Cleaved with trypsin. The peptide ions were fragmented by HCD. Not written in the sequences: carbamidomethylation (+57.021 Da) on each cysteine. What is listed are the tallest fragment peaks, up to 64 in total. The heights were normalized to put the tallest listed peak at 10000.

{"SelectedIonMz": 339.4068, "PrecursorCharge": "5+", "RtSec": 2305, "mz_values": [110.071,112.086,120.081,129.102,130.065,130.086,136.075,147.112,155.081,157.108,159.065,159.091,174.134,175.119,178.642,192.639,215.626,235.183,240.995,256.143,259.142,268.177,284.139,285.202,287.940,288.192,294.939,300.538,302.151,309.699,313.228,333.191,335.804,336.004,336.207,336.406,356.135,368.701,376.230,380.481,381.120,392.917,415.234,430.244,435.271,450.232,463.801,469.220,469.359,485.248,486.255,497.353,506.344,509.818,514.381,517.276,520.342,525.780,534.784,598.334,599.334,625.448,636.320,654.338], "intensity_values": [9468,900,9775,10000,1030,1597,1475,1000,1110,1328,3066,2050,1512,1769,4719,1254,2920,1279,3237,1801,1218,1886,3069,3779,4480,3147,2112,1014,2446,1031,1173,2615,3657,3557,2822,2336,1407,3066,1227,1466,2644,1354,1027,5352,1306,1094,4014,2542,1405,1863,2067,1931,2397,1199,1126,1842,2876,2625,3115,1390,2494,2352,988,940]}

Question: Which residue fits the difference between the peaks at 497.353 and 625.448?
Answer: The step is 128.095; lysine (K) has residue mass 128.095 and matches it.

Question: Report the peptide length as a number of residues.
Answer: Peptide length = 14 residues.

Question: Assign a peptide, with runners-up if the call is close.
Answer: RKVIKPGFIHSPWK [very strong]

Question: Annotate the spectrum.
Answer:
- y1 +K, 147.112
- y2 +W, 333.191
- y3 +P, 430.244
- y3²⁺, 215.626
- y4 +S, 517.276
- y4²⁺, 259.142
- y5 +H, 654.338
- y8²⁺ +GFI, 486.255
- y9²⁺ +P, 534.784
- b2 +RK, 285.202
- b3²⁺ +V, 192.639
- b4 +I, 497.353
- b5 +K, 625.448
- b5²⁺, 313.228
- b8²⁺ +PGF, 463.801
- b9²⁺ +I, 520.342
- b10³⁺ +H, 392.917
- y1-H2O, 129.102
- y1-NH3, 130.086
- y5-H2O, 636.320
- y9-H2O²⁺, 525.780
- b2-NH3, 268.177
- a4, 469.359
- prec-H2O⁵⁺, 335.804
- prec-NH3⁵⁺, 336.004
- int. PG, 155.081
- int. PW-CO, 256.143
- int. PW, 284.139
- int. PGF, 302.151
- int. PGFI, 415.234
- int. FIHS, 485.248
- Imm-H, 110.071
- Imm-R-NH3, 112.086
- Imm-F, 120.081
- Imm-W, 159.091
- prec-NH3⁵⁺ iso1, 336.207
- prec-NH3⁵⁺ iso2, 336.406

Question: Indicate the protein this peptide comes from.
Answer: F-box/WD repeat-containing protein 7 (FBXW7, Q969H0), residues 339 to 352.

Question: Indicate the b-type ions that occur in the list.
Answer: b2, b3, b4, b5, b8, b9 and b10.

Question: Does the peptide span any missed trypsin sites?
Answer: n = 2; after R1 and K2.